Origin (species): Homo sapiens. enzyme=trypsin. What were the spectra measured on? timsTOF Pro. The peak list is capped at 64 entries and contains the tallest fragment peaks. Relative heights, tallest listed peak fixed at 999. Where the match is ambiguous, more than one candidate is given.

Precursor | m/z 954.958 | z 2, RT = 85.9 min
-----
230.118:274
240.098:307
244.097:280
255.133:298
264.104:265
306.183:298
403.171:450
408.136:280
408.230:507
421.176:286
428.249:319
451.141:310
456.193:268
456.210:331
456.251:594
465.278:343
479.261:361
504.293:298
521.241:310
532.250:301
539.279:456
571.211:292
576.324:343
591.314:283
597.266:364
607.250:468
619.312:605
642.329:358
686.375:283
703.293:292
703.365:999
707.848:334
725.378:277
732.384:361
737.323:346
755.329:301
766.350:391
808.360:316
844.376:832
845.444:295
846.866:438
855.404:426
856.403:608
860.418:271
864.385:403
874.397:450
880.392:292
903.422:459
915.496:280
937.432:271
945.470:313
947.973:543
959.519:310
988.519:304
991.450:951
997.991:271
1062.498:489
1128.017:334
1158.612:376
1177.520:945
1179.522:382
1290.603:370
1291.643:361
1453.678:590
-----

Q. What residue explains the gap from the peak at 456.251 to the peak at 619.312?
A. The separation is 163.061, consistent with tyrosine (Y) at residue mass 163.063.

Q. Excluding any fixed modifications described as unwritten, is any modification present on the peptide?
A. Negative.

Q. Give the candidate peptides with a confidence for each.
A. VVQEYIDAFSDYANFK
Match probability: 99%
Alternative assignments: nothing close

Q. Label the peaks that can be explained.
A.
y3+	408.230
int(QEY)	421.176
a4+	428.249
b4+	456.251
y4+	479.261
a5+	591.314
b5+	619.312
y5+	642.329
b6+	732.384
y7+	844.376
y14-H2O++	846.866
y8+	991.450
y9+	1062.498
y10+	1177.520
y11+	1290.603
y12+	1453.678

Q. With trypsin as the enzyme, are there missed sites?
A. Zero missed sites.